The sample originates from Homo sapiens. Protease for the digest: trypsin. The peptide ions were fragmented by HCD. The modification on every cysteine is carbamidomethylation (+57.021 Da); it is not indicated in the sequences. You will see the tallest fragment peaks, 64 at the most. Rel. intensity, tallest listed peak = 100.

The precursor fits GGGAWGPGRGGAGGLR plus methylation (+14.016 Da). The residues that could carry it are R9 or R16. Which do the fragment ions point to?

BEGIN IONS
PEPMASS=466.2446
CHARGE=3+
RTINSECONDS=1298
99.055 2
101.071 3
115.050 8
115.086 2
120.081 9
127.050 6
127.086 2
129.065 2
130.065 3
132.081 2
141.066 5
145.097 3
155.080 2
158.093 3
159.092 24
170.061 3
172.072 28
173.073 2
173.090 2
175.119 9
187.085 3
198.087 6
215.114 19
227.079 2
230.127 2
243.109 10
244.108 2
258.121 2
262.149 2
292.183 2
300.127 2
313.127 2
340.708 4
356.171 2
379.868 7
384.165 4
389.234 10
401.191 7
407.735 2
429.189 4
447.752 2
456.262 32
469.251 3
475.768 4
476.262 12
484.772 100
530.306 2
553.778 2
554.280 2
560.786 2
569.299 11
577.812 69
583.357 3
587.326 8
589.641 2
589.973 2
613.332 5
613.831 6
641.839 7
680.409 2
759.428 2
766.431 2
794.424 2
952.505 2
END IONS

The site of modification is R9; the peptide is GGGAWGPGR(+14.02)GGAGGLR. ion(s): y1 at 175.119, y6 at 530.306 and y7 at 587.326 | fits: R9 | does not fit: R16.

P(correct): 99%
Marked peaks: GA-CO internal at 101.07 | b2 at 115.05 | GP-CO internal at 127.09 | GA internal at 129.07 | GP internal at 155.08 | y1-NH3 at 158.09 | imm(W) at 159.09 | b3 at 172.07 | b3 isotope at 173.07 | y1 at 175.12 | a4 at 215.11 | AW-CO internal at 230.13 | b4 at 243.11 | WG internal at 244.11 | AW internal at 258.12 | a5 at 401.19 | y9 2+ at 407.74 | b5 at 429.19 | y10-NH3 2+ at 447.75 | y10 2+ at 456.26 | y11-NH3 2+ at 476.26 | y11 2+ at 484.77 | y6 at 530.31 | y12-NH3 2+ at 569.30 | y12 2+ at 577.81 | y7 at 587.33 | y13 2+ at 613.33 | y13 2+ isotope at 613.83 | y14 2+ at 641.84